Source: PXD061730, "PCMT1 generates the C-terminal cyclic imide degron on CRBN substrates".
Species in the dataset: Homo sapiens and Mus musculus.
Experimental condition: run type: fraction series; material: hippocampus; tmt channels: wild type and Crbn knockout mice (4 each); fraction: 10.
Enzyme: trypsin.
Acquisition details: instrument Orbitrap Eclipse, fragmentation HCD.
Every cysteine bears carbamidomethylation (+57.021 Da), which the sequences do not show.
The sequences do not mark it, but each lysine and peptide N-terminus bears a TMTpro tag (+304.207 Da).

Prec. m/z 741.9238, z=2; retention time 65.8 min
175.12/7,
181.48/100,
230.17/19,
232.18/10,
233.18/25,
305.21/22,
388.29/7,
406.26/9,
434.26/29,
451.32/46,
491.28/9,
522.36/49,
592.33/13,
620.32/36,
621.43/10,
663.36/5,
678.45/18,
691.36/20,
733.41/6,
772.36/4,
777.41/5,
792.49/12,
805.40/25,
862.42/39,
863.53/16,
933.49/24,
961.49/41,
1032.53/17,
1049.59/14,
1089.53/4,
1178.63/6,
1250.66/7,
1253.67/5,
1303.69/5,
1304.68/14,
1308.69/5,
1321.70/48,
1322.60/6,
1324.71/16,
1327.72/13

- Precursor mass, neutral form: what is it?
  From (m/z − 1.00728) × 2 we get 1481.833 Da.

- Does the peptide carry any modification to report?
  No modification to report.

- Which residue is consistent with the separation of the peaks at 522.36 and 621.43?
  The two peaks differ by 99.07; this matches valine (V), residue mass 99.07.

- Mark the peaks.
  y1 +K: 451.32
y2 +A: 522.36
y3 +V: 621.43
y4 +G: 678.45
y5 +N: 792.49
y6 +A: 863.53
y8 +GE: 1049.59
b1 +E: 434.26
b2 +G: 491.28
b3 +E: 620.32
b4 +A: 691.36
b5 +N: 805.40
b6 +G: 862.42
b7 +V: 961.49
b8 +A: 1032.53
a1: 406.26
a3: 592.33
a4: 663.36
a5: 777.41
a7: 933.49
precursor-NH3²⁺: 733.41
intact tag: 305.21

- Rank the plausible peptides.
  EGEANGVAK - very high

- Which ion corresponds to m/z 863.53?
  That's y6 at m/z 863.53, in other words the last 6 residues (ANGVAK), charge 1+.

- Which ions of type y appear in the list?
  y1, y2, y3, y4, y5, y6 and y8.